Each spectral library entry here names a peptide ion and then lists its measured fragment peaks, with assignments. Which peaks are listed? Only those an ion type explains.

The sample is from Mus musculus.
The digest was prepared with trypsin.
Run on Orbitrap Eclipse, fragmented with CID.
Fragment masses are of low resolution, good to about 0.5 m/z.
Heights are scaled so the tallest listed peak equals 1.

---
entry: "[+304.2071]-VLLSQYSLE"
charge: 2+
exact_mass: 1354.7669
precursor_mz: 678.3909
moz: [348.1,404.3,511.3,517.4,630.4,669.4,717.5,726.3,845.6,952.5,1008.6,1077.6,1095.7]
abundance: [0.262,0.201,0.279,0.164,0.461,0.254,0.111,0.273,0.491,0.153,1.000,0.635,0.528]
annotation: ["y3","b1","y4","b2","b3","prec-H2O^2","b4","y6","b5","y8","b6","b7-H2O","b7"]
Confidence: 0.99

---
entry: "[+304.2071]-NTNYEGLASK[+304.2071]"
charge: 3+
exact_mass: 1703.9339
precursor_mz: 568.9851
moz: [451.3,463.7,492.3,538.4,539.3,549.0,584.4,609.5,618.9,627.8,634.3,779.5,797.3,926.5,983.5]
abundance: [0.729,0.071,0.378,0.710,0.096,1.000,0.625,0.289,0.093,0.790,0.067,0.067,0.115,0.144,0.380]
annotation: ["y1","b5^2","a2 or b6^2","y2","y2 isotope","b7^2","b8^2","y3","b9-H2O^2","b9^2","b3","y5","b4","b5","b6"]
Confidence: 0.99